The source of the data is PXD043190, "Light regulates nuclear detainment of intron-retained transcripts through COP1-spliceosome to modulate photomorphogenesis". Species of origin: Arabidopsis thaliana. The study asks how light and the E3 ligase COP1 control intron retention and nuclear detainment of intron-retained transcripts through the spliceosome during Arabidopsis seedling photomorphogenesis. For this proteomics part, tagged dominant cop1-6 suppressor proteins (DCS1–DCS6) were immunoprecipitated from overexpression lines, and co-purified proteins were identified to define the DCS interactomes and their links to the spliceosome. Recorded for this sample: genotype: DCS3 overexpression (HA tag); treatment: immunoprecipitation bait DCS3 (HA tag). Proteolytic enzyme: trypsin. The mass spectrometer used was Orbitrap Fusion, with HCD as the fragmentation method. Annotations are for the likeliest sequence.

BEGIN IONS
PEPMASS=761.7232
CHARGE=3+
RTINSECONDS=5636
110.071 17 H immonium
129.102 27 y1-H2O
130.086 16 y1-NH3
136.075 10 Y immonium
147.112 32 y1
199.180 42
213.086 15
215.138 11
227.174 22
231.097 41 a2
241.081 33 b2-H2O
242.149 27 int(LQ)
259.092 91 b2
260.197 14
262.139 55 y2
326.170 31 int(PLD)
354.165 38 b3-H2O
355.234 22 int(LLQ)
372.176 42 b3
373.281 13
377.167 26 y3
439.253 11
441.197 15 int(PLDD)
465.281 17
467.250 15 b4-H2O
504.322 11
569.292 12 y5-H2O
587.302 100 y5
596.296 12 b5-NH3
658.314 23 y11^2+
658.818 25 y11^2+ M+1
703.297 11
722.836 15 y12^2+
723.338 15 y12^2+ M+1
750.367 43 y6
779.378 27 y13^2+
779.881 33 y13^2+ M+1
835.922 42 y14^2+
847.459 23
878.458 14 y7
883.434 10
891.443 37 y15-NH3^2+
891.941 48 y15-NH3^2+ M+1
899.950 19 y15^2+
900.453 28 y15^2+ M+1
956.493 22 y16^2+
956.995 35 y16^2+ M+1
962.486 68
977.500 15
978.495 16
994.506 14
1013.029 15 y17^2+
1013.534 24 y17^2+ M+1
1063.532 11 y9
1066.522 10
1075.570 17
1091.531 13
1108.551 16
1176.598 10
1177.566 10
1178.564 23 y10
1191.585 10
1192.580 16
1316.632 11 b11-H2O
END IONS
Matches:
  EELLQLLEHDNAKYPLDDK: secure, 99%
Theoretical neutral mass: 2282.1430 Da
Precursor error: +2.1 ppm
Cleavages seen: 15 of 18
Precursor neutral mass: 2282.148 Da
Stretches of unproven order: N11-A12, P15-L16
Likely interfering peptide: IITHPNFNGNTLDNDIMLIK/3 at m/z 761.73, with 227.17: b2, 260.20: y2, 373.28: y3, 465.28: b4, 504.32: y4, 994.51: b9, 1108.55: b10